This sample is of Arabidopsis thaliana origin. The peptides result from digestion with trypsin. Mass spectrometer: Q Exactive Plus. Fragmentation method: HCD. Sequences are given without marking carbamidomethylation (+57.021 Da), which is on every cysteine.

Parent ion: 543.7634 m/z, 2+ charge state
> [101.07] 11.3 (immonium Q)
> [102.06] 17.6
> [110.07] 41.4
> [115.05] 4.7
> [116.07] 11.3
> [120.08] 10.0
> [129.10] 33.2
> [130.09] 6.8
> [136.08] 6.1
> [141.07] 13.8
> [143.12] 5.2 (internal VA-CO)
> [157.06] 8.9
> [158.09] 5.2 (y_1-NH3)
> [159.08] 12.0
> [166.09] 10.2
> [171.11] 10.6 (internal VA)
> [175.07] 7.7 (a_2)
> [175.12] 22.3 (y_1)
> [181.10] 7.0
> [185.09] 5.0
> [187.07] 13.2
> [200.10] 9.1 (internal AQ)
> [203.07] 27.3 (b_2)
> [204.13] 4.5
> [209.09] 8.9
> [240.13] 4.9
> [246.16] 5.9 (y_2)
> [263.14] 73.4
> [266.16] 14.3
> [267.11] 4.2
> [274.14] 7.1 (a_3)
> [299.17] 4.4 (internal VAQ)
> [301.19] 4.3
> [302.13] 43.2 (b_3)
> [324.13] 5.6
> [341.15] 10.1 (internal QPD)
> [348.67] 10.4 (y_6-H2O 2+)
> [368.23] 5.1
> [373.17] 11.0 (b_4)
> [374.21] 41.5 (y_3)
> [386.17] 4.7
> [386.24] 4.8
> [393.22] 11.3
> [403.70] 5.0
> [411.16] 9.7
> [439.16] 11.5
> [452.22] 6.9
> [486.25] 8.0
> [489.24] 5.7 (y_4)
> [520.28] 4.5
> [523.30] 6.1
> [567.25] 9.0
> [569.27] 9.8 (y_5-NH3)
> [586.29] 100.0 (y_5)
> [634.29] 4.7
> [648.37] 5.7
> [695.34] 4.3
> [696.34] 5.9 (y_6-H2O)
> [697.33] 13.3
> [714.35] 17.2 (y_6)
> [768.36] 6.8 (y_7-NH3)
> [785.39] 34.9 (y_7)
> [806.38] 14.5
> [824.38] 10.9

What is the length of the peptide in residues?
Peptide length = 10 residues.

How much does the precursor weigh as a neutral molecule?
(m/z − 1.00728) × 2 = 1085.512 Da.

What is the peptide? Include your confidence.
SDVAQPDQAR, 0.99